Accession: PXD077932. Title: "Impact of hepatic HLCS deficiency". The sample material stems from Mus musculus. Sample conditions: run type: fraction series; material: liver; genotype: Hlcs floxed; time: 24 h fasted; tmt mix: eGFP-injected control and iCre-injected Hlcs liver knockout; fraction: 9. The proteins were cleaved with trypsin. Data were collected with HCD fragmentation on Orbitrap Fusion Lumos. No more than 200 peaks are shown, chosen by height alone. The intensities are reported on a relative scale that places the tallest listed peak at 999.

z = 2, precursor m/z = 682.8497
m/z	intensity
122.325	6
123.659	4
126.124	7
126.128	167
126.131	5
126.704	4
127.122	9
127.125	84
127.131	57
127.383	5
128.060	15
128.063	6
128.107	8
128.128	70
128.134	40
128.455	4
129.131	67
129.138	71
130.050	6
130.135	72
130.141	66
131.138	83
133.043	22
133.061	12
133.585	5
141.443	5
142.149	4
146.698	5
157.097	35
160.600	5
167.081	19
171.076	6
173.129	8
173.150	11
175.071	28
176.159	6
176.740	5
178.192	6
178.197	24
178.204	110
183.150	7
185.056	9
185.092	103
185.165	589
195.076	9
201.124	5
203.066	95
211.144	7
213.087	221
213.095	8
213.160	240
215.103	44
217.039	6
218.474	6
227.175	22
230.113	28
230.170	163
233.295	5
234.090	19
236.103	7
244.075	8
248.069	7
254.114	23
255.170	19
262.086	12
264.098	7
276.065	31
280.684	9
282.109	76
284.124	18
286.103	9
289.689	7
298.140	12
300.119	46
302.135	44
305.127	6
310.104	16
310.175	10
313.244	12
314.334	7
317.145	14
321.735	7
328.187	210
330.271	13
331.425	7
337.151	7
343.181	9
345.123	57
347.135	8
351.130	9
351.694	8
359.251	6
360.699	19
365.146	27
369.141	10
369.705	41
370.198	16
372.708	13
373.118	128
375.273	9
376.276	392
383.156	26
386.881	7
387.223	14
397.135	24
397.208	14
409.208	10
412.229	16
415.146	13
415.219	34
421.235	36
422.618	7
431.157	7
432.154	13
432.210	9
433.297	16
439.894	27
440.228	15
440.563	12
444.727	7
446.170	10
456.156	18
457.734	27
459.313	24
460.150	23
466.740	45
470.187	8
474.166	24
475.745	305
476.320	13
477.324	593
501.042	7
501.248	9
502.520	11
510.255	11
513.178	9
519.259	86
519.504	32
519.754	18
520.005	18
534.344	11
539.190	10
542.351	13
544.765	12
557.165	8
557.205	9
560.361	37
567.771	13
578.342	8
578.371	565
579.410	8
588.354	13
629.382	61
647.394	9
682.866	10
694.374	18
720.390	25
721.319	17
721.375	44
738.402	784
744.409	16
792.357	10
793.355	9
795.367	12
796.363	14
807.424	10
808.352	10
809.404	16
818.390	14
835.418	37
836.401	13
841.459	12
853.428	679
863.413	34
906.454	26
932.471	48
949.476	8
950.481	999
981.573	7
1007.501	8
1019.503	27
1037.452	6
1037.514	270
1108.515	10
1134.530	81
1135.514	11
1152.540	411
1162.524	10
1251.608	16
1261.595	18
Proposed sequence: LVDSPDC[Carbamidomethyl]TTK[TMT6plex] (confident)
PTMs: carbamidomethylation on C7 and a TMT 6/10/11-plex tag on K10; Molecular formula: C54[13C]4H98N13[15N]O21S; Precursor mass error: -0.6 ppm; Explained intensity: 84%; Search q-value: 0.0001; Protein: Plasma kallikrein (Klkb1, P26262); Protein's organism: Mus musculus
Ions assigned:
376.276	y1
477.324	y2
578.371	y3
738.402	y4
853.428	y5
950.481	y6
475.745	y6++
1037.514	y7
519.259	y7++
1152.540	y8
1251.608	y9
213.160	b2
328.187	b3
415.219	b4
359.251	y1-NH3
459.313	y2-H2O
560.361	y3-H2O
720.390	y4-H2O
721.375	y4-NH3
835.418	y5-H2O
836.401	y5-NH3
932.471	y6-H2O
466.740	y6-H2O++
1019.503	y7-H2O
510.255	y7-H2O++
1134.530	y8-H2O
1135.514	y8-NH3
567.771	y8-H2O++
310.175	b3-H2O
397.208	b4-H2O
185.165	a2
387.223	a4
157.097	int SP-CO
167.081	int SP-H2O
175.071	int DS-CO
185.056	int DS-H2O
185.092	int SP
203.066	int DS
213.087	int PD
215.103	int VD
234.090	int C[Carbamidomethyl]T-CO
244.075	int C[Carbamidomethyl]T-H2O
248.069	int DC[Carbamidomethyl]-CO
262.086	int C[Carbamidomethyl]T
276.065	int DC[Carbamidomethyl]
282.109	int DSP-H2O
284.124	int VDS-H2O
300.119	int DSP
302.135	int VDS
373.118	int PDC[Carbamidomethyl]
415.146	int DSPD
460.150	int SPDC[Carbamidomethyl]
474.166	int PDC[Carbamidomethyl]T
133.043	imm C(cam)
230.170	cleaved tag
126.124	tag reporter
126.128	tag reporter
126.131	tag reporter
127.122	tag reporter
127.125	tag reporter
127.131	tag reporter
128.128	tag reporter
128.134	tag reporter
129.131	tag reporter
129.138	tag reporter
130.135	tag reporter
130.141	tag reporter
131.138	tag reporter